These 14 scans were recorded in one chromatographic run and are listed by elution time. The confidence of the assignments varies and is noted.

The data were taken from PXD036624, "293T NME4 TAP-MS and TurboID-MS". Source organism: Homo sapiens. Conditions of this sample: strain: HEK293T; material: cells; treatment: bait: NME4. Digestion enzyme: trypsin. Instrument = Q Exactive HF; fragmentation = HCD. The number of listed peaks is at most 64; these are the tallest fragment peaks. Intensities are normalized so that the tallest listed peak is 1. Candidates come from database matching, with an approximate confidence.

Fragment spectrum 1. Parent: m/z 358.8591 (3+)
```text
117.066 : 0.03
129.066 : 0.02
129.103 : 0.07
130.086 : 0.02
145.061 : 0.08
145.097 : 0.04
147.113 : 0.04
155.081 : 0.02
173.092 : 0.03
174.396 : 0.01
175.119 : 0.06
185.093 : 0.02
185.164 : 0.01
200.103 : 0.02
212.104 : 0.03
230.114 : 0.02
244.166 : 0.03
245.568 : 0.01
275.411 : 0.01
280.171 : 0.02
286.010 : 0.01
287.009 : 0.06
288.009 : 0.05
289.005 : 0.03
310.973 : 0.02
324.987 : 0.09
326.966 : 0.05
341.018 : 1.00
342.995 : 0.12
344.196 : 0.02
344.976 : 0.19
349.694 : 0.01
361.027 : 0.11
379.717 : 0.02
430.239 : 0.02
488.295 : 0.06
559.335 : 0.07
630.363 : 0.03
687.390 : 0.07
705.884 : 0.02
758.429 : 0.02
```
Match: SGATAGAAGGR(me)GK, highly likely
Mass error: -2.1 ppm
Precursor neutral mass: 1073.555 Da
Fragment assignments: 117.066 is a2+ | 129.103 is y1-H2O+ | 130.086 is y1-NH3+ | 145.061 is b2+ | 147.113 is y1+ | 280.171 is y6++ | 344.196 is y8++ | 379.717 is y9++ | 430.239 is y10++ | 488.295 is y5+ | 559.335 is y6+ | 630.363 is y7+ | 687.390 is y8+ | 758.429 is y9+

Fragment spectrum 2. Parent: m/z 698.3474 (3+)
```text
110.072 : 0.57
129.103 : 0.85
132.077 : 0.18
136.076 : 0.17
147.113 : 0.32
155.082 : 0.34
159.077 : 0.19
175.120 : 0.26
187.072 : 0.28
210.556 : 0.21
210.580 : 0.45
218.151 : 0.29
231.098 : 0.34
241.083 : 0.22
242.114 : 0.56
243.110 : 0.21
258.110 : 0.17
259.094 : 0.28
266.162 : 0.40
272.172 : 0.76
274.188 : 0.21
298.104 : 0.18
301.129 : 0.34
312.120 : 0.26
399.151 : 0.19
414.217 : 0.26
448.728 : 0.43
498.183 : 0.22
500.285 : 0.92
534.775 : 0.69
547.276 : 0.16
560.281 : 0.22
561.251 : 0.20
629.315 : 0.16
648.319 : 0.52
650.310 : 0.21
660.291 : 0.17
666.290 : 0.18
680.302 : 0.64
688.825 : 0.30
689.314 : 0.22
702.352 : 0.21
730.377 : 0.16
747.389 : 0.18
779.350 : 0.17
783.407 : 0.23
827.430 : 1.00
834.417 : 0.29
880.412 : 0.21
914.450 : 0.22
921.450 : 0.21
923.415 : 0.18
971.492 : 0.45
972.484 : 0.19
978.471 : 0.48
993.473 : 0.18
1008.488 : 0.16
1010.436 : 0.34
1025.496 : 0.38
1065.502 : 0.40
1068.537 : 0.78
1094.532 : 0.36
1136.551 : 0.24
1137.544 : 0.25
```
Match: NQKPSQVN(deam)GAPGSPTEPAGQK, about even; NQKPSQ(deam)VNGAPGSPTEPAGQK, less likely; N(deam)QKPSQVNGAPGSPTEPAGQK, less likely
Precursor neutral mass: 2092.020 Da
Fragment assignments, assuming the first: 129.103 is y1-H2O+ | 147.113 is y1+ | 242.114 is internal-PGS | 243.110 is b2+ | 414.217 is y8++ | 448.728 is y9-H2O++ | 500.285 is y5+ | 534.775 is y11++ | 730.377 is y7+ | 827.430 is y8+ | 880.412 is b8-NH3+ | 914.450 is y9+ | 971.492 is y10+ | 1008.488 is b10-NH3+ | 1025.496 is b10+ | 1068.537 is y11+

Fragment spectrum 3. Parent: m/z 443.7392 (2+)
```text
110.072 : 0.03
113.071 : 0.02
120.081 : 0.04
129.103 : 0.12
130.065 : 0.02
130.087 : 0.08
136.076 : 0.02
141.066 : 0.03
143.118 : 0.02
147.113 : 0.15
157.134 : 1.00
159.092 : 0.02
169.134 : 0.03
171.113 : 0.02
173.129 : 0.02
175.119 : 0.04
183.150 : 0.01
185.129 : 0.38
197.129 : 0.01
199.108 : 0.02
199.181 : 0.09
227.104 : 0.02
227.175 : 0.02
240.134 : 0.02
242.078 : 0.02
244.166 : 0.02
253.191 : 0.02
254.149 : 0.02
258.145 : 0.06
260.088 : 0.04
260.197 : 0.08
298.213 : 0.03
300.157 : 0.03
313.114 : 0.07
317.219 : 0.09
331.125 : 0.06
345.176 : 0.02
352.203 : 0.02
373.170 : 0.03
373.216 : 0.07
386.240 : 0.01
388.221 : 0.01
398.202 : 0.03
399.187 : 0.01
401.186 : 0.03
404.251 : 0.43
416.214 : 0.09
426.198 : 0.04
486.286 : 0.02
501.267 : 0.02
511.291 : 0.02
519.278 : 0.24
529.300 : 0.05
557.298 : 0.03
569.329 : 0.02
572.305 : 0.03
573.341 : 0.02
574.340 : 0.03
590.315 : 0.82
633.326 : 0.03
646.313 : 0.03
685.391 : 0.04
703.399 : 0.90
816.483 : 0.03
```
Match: (+26)-GGIM(ox)LPEK, less likely
Precursor neutral mass: 885.464 Da
Fragment assignments: 113.071 is a2+ | 129.103 is y1-H2O+ | 130.087 is y1-NH3+ | 141.066 is b2+ | 147.113 is y1+ | 254.149 is b3+ | 258.145 is y2-H2O+ | 401.186 is b4+ | 486.286 is y4+ | 569.329 is y5-CH4SO+ | 633.326 is y5+

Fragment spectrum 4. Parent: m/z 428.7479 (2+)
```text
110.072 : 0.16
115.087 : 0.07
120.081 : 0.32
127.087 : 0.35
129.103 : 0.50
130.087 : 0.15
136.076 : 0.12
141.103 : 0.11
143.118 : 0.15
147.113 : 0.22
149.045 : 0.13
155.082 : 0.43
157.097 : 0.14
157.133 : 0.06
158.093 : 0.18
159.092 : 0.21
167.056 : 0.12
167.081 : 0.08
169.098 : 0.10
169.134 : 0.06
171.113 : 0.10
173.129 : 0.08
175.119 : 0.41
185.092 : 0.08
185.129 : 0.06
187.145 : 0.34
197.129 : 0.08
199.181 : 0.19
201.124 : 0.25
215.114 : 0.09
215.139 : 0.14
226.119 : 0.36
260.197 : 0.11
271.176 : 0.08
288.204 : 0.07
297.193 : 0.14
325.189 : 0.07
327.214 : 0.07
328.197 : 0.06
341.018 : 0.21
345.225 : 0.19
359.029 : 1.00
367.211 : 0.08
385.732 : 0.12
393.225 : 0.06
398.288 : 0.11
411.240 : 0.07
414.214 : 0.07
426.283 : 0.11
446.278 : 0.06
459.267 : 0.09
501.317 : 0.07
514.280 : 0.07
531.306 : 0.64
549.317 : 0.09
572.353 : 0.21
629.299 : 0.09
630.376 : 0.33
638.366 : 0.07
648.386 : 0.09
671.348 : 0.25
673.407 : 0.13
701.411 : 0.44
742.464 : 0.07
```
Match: GPAVWGLR selected as M+1, almost certain
Precursor neutral mass: 855.481 Da (M+1 peak)
Fragment assignments: 127.087 is a2+ | 155.082 is b2+ | 158.093 is y1-NH3+ | 159.092 is immonium W | 175.119 is y1+ | 226.119 is b3+ | 271.176 is y2-NH3+ | 288.204 is y2+ | 297.193 is a4+ | 325.189 is b4+ | 327.214 is y3-H2O+ | 328.197 is y3-NH3+ | 345.225 is y3+ | 414.214 is internal-AVWG | 514.280 is y4-NH3+ | 531.306 is y4+ | 630.376 is y5+ | 701.411 is y6+

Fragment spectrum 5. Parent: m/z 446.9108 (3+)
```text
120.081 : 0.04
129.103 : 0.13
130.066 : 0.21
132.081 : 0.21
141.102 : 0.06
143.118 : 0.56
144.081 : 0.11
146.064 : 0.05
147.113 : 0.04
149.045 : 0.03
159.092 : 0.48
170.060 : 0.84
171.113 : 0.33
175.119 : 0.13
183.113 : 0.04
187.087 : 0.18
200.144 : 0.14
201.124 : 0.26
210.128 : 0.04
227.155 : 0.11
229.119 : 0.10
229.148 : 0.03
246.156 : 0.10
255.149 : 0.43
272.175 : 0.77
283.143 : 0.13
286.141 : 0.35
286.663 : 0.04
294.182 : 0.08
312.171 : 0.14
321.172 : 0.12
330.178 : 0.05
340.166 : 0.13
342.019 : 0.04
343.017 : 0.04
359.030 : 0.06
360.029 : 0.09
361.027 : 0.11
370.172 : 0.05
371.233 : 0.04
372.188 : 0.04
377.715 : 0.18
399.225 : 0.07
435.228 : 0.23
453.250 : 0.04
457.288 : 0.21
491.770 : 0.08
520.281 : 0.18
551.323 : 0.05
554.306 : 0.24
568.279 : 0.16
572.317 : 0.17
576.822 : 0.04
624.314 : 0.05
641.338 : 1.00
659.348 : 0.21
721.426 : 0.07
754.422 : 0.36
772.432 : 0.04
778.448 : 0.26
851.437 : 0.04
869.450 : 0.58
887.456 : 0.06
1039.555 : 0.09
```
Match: unidentified
Precursor neutral mass: 1337.711 Da

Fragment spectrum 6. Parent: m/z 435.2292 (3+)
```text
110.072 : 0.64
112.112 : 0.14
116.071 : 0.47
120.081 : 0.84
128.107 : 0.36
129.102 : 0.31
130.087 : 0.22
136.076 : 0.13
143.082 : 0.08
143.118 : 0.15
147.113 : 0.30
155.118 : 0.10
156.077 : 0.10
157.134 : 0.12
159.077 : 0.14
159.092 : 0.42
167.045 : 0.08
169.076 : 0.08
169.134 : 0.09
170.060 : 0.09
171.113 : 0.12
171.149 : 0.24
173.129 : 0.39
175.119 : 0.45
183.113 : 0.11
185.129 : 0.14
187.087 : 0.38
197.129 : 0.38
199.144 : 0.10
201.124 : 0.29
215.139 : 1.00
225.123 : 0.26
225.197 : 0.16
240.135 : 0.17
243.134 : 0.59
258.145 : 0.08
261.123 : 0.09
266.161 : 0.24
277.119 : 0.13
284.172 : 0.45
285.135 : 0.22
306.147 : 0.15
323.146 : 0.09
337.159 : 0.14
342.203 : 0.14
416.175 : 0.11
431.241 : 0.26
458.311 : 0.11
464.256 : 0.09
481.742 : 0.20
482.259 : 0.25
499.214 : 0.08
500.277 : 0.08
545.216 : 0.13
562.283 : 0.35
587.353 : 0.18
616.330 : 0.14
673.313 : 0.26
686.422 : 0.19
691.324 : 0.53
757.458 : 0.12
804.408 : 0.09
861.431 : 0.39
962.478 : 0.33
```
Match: (ac)-TVVTGIEMFHK, highly likely
Mass error: +1.2 ppm
Precursor neutral mass: 1302.666 Da
Fragment assignments: 110.072 is immonium H | 116.071 is a1+ | 120.081 is immonium F | 129.102 is y1-H2O+ | 130.087 is y1-NH3+ | 143.118 is internal-GI-CO | 147.113 is y1+ | 159.077 is internal-TG | 171.113 is internal-GI | 171.149 is internal-VV-CO | 173.129 is internal-VT-CO | 183.113 is internal-VT-H2O | 199.144 is internal-VV | 201.124 is internal-VT | 215.139 is a2+ | 225.123 is b2-H2O+ | 240.135 is internal-VTG-H2O | 243.134 is b2+ | 258.145 is internal-VTG | 266.161 is y2-H2O+ | 284.172 is y2+ | 285.135 is internal-FH | 337.159 is y5-H2O++ | 342.203 is b3+ | 416.175 is internal-MFH | 431.241 is y3+ | 481.742 is y8++ | 482.259 is b5-H2O+ | 500.277 is b5+ | 545.216 is internal-EMFH | 562.283 is y4+ | 673.313 is y5-H2O+ | 691.324 is y5+ | 804.408 is y6+ | 861.431 is y7+ | 962.478 is y8+

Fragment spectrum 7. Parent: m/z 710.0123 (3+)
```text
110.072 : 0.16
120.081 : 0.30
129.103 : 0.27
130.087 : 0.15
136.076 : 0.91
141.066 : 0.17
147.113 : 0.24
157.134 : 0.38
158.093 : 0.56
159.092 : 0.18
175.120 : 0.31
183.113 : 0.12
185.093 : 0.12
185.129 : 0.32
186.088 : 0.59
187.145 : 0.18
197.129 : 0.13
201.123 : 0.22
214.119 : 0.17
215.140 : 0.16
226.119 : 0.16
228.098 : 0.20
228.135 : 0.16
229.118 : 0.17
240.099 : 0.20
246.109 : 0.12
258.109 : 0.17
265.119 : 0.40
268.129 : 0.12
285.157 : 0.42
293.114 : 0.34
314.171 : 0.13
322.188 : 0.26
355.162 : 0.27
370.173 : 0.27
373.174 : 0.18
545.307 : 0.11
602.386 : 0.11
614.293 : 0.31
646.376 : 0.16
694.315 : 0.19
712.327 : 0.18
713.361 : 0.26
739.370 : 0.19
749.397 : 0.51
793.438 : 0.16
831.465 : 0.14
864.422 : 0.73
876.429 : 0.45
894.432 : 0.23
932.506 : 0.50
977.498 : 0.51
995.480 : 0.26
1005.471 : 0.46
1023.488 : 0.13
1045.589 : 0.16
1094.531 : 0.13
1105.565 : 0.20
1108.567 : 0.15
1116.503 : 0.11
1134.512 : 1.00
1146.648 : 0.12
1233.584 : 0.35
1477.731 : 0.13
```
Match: YESSALPSGQLTS(-h2o)LSEYASR, less likely; YESSALPSGQLTSLSEYAS(-h2o)R, less likely; YESSALPSGQLTSLS(-h2o)EYASR, less likely
Precursor neutral mass: 2127.015 Da
Fragment assignments, assuming the first: 136.076 is immonium Y | 158.093 is y1-NH3+ | 175.120 is y1+ | 228.098 is internal-SSA-H2O | 246.109 is internal-SSA | 265.119 is a2+ | 293.114 is b2+ | 370.173 is internal-PSGQ | 694.315 is y6-H2O+ | 712.327 is y6+ | 739.370 is y14++ | 876.429 is y8-H2O+ | 894.432 is y8+ | 995.480 is y9+ | 1108.567 is y10+ | 1477.731 is y14+

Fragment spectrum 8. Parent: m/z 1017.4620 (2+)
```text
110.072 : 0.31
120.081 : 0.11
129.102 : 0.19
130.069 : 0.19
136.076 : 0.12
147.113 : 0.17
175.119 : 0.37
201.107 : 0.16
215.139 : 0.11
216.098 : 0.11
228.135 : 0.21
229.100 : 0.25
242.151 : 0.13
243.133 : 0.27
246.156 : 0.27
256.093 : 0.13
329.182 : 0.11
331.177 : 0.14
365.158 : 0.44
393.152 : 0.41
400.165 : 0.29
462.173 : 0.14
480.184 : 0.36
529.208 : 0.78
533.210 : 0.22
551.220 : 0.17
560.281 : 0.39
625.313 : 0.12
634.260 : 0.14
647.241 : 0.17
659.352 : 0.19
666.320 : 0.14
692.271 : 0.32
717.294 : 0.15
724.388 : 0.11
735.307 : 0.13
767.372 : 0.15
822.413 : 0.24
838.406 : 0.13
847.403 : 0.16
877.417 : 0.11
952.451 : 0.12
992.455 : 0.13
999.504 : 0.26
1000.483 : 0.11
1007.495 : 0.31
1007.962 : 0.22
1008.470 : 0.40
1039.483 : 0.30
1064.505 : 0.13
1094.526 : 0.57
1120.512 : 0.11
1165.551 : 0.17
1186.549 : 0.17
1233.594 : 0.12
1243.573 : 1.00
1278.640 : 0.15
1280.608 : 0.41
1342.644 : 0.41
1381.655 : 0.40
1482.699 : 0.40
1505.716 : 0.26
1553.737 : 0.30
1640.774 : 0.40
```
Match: (+26)-MAGNEYVGFSNATFQSER, highly likely
Mass error: +7.2 ppm
Precursor neutral mass: 2032.909 Da
Fragment assignments: 120.081 is immonium F | 130.069 is a1+ | 136.076 is immonium Y | 175.119 is y1+ | 201.107 is a2+ | 229.100 is b2+ | 400.165 is b4+ | 529.208 is b5+ | 666.320 is y5+ | 692.271 is b6+ | 767.372 is y6+ | 838.406 is y7+ | 952.451 is y8+ | 1039.483 is y9+ | 1186.549 is y10+ | 1243.573 is y11+ | 1342.644 is y12+ | 1505.716 is y13+

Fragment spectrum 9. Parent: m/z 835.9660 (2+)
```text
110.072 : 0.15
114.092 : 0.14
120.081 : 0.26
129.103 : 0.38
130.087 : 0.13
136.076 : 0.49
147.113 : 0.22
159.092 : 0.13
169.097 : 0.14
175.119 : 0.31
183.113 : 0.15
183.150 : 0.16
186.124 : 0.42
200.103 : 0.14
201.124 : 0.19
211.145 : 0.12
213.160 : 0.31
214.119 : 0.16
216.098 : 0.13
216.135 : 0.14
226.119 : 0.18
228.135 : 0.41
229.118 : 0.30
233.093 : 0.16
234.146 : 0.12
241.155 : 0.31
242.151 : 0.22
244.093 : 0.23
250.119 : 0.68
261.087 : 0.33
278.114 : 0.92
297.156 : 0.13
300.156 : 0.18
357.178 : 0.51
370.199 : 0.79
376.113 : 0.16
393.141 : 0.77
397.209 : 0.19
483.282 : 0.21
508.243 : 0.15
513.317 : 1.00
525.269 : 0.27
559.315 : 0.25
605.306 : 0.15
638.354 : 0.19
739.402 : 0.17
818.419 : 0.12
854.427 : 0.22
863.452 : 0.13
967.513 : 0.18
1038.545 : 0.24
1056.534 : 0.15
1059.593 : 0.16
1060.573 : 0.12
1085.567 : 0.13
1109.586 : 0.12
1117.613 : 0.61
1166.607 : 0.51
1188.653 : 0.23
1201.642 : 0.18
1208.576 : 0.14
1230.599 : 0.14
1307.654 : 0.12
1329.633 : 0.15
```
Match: (ac)-VVEIAPAAHLDPQLR, less likely
Precursor neutral mass: 1669.917 Da
Fragment assignments: 110.072 is immonium H | 114.092 is a1+ | 175.119 is y1+ | 213.160 is a2+ | 241.155 is b2+ | 370.199 is b3+ | 483.282 is b4+ | 513.317 is y4+ | 559.315 is y10++ | 605.306 is internal-PAAHLD | 1117.613 is y10+ | 1188.653 is y11+

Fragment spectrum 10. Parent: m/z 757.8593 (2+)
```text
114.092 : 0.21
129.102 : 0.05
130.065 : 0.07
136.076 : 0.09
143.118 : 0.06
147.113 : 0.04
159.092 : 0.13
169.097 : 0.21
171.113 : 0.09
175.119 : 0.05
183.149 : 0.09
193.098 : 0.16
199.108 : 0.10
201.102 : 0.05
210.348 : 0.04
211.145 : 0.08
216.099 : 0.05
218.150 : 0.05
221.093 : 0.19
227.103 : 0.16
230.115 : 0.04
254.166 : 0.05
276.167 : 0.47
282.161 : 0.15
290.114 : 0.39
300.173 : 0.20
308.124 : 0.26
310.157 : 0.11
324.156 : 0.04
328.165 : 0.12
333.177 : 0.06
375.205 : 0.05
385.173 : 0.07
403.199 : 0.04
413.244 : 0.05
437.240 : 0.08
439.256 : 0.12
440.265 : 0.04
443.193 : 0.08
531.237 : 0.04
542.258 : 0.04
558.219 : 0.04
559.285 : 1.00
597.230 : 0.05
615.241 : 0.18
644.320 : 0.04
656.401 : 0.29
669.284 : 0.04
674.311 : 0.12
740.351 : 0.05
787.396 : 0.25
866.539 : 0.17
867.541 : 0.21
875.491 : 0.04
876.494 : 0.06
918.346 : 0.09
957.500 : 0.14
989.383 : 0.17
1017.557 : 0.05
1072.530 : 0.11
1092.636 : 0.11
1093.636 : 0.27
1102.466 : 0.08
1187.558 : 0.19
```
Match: (ac)-VWDDGIIDPADTR, highly likely
Mass error: -0.6 ppm
Precursor neutral mass: 1513.704 Da
Fragment assignments: 114.092 is a1+ | 143.118 is internal-GI-CO | 159.092 is immonium W | 169.097 is internal-PA | 171.113 is internal-GI | 175.119 is y1+ | 276.167 is y2+ | 300.173 is a2+ | 310.157 is b2-H2O+ | 328.165 is b2+ | 385.173 is internal-PADT | 439.256 is internal-IIDP | 443.193 is b3+ | 542.258 is y5-NH3+ | 558.219 is b4+ | 559.285 is y5+ | 597.230 is b5-H2O+ | 615.241 is b5+ | 674.311 is y6+ | 787.396 is y7+ | 957.500 is y9+ | 1072.530 is y10+ | 1187.558 is y11+

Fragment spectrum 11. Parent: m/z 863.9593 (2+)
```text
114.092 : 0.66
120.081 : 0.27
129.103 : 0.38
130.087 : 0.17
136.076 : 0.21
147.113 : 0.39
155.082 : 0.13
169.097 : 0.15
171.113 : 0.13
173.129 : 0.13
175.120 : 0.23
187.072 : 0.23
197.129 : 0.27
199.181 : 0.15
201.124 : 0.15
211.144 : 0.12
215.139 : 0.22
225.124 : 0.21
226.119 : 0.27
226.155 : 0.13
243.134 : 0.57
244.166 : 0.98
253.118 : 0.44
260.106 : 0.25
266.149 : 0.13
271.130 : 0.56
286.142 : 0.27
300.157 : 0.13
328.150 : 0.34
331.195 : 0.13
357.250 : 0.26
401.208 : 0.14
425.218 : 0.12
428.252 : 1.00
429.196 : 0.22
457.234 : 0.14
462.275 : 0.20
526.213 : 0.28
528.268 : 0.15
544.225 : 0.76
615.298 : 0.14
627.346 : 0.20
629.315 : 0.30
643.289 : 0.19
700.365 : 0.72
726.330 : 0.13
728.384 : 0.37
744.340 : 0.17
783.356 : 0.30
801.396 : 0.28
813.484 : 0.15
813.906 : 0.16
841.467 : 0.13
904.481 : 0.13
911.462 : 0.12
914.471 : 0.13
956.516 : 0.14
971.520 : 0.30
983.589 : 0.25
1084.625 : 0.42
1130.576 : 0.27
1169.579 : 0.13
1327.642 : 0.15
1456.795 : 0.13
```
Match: (ac)-VEGTDVTGIEEVVIPK, highly likely
Mass error: +0.2 ppm
Precursor neutral mass: 1725.904 Da
Fragment assignments: 114.092 is a1+ | 129.103 is y1-H2O+ | 130.087 is y1-NH3+ | 147.113 is y1+ | 171.113 is internal-GI | 173.129 is internal-VT-CO | 187.072 is internal-EG | 201.124 is internal-VT | 211.144 is internal-IP | 226.155 is y2-H2O+ | 243.134 is a2+ | 244.166 is y2+ | 253.118 is b2-H2O+ | 271.130 is b2+ | 300.157 is a3+ | 328.150 is b3+ | 357.250 is y3+ | 429.196 is b4+ | 526.213 is b5-H2O+ | 544.225 is b5+ | 615.298 is a6+ | 643.289 is b6+ | 726.330 is b7-H2O+ | 744.340 is b7+ | 783.356 is b8-H2O+ | 813.484 is y7+ | 983.589 is y9+ | 1084.625 is y10+ | 1456.795 is y14+

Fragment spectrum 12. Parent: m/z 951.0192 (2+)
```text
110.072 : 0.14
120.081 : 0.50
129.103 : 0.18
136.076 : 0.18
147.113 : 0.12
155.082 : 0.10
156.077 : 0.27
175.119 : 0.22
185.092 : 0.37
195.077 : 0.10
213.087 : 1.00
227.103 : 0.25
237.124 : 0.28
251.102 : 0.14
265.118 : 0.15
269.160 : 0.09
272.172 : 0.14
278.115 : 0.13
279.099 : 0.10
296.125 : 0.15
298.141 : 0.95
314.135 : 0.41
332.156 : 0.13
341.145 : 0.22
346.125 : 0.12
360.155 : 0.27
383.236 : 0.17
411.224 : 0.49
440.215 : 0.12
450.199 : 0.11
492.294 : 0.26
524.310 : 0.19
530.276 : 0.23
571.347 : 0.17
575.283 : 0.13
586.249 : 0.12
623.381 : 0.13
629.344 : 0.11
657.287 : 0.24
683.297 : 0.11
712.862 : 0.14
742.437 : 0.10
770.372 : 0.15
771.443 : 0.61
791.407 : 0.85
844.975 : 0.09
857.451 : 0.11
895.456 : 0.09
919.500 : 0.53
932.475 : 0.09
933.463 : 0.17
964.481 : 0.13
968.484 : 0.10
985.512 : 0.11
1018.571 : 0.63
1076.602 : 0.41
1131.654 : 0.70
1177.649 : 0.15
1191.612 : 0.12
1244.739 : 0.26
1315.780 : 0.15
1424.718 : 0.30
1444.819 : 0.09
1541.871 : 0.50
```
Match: (+26)-DAFPEAIIVKPSDIFGR, more likely than not
Precursor neutral mass: 1900.024 Da
Fragment assignments: 120.081 is immonium F | 175.119 is y1+ | 185.092 is a2+ | 195.077 is b2-H2O+ | 213.087 is b2+ | 227.103 is internal-PE | 298.141 is internal-PEA | 360.155 is b3+ | 411.224 is internal-PEAI | 492.294 is y4+ | 524.310 is internal-PEAII | 586.249 is b5+ | 623.381 is internal-PEAIIV | 657.287 is b6+ | 770.372 is b7+ | 771.443 is y14++ | 791.407 is y7+ | 844.975 is y15++ | 919.500 is y8+ | 1018.571 is y9+ | 1131.654 is y10+ | 1244.739 is y11+ | 1315.780 is y12+ | 1444.819 is y13+ | 1541.871 is y14+

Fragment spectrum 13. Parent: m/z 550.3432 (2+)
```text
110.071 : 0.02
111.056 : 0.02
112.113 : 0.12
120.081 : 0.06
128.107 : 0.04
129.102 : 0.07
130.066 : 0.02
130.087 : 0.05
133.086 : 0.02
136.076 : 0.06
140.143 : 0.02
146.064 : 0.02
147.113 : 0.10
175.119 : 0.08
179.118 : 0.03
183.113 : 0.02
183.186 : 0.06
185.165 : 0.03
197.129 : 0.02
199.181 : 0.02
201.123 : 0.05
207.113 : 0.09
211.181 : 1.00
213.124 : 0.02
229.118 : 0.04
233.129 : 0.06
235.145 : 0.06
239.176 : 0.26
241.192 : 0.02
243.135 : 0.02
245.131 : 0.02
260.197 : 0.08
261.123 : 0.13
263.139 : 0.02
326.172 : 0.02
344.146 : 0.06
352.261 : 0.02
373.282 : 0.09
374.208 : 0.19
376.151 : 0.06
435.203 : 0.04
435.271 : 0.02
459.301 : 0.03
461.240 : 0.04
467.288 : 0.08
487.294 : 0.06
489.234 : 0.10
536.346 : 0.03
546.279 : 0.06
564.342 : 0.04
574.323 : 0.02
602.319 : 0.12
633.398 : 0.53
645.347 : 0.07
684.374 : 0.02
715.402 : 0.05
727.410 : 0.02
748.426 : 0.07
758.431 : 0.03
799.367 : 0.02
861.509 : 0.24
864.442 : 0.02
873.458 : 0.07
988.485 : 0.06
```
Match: (+26)-LVLDPYLLK, highly likely
Mass error: +2.7 ppm
Precursor neutral mass: 1098.672 Da
Fragment assignments: 112.113 is a1+ | 129.102 is y1-H2O+ | 130.087 is y1-NH3+ | 136.076 is immonium Y | 147.113 is y1+ | 201.123 is internal-LD-CO | 211.181 is a2+ | 229.118 is internal-LD | 233.129 is internal-PY-CO | 239.176 is b2+ | 260.197 is y2+ | 261.123 is internal-PY | 326.172 is internal-LDP | 352.261 is b3+ | 373.282 is y3+ | 374.208 is internal-PYL | 376.151 is internal-DPY | 467.288 is b4+ | 487.294 is internal-PYLL | 489.234 is internal-LDPY | 536.346 is y4+ | 564.342 is b5+ | 633.398 is y5+ | 727.410 is b6+ | 748.426 is y6+ | 861.509 is y7+

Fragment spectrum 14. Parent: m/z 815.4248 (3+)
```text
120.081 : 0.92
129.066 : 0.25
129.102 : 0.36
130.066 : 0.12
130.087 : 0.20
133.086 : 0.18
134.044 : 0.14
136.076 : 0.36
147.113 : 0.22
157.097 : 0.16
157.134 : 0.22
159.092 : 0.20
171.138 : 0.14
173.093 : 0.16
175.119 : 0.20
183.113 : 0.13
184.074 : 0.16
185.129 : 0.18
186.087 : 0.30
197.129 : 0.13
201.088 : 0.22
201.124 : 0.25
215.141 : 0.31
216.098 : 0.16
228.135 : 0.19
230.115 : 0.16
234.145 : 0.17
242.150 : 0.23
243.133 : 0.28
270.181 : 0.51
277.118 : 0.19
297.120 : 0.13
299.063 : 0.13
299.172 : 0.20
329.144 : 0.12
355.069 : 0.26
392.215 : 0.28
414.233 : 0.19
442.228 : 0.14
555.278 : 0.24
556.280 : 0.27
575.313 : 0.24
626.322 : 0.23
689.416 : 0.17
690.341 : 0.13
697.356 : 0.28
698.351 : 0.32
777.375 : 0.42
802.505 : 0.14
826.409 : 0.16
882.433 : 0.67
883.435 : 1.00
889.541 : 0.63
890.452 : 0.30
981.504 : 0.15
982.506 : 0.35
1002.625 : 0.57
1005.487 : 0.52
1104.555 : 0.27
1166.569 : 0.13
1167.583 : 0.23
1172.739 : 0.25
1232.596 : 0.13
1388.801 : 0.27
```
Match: AINVDLQSDAALQVDISDALSER selected as M+1, highly likely
Precursor neutral mass: 2443.253 Da (M+1 peak)
Fragment assignments: 157.134 is a2+ | 175.119 is y1+ | 185.129 is b2+ | 299.172 is b3+ | 575.313 is y5+ | 690.341 is y6+ | 777.375 is y7+ | 890.452 is y8+ | 1005.487 is y9+ | 1104.555 is y10+